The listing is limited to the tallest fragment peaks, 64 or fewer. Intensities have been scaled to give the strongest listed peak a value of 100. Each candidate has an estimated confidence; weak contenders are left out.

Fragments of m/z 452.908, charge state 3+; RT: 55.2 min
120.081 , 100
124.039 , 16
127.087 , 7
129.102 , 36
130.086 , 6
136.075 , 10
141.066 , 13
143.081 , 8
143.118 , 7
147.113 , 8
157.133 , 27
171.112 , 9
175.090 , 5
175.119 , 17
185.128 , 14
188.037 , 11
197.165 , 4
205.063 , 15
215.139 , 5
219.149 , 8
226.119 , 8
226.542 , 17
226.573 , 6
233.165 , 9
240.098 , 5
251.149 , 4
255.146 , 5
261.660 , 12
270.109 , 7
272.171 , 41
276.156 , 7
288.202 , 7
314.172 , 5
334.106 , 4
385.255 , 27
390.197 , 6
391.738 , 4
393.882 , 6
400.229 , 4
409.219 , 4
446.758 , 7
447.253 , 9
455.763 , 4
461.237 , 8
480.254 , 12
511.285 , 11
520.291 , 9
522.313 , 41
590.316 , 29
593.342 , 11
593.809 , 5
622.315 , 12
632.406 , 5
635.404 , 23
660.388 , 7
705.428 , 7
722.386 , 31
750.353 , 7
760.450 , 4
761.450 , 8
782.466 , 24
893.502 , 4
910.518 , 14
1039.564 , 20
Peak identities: 175.119 -> y1 +R, 272.171 -> y2 +P, 385.255 -> y3 +L, 522.313 -> y4 +H, 261.660 -> y4 2+, 635.404 -> y5 +I, 782.466 -> y6 +F, 391.738 -> y6 2+, 910.518 -> y7 +Q, 455.763 -> y7 2+, 1039.564 -> y8 +E, 520.291 -> y8 2+, 593.809 -> y9 2+ +M(ox), 622.315 -> y10 2+ +G, 171.112 -> b2 +IG, 255.146 -> y2-NH3, 893.502 -> y7-NH3, 447.253 -> y7-NH3 2+, 511.285 -> y8-H2O 2+, 590.316 -> y10-CH4SO 2+, 143.118 -> a2, 205.063 -> GM(ox) internal, 251.149 -> IH internal, 334.106 -> GM(ox)E internal, 120.081 -> F immonium
Suggested sequence: IGM(ox)EQFIHLPR [99%]
Modified residues: oxidation on M3
Monoisotopic mass: 1355.7020 Da
Explained intensity: 54%
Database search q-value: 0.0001
From protein: Uncharacterized protein (Ferpe_0597, H9UB34)
Protein positions: 338-348
Taxon: Fervidobacterium pennivorans

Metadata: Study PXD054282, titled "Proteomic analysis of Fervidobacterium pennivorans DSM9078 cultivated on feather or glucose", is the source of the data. Sample from Fervidobacterium pennivorans DSM 9078. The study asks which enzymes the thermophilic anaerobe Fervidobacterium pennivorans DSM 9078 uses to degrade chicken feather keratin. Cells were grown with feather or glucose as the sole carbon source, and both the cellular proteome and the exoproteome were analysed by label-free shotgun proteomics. Sample conditions: strain: DSM 9078; genome: CP003260. Protease: trypsin. Tandem mass spectra were obtained on Orbitrap Exploris 480.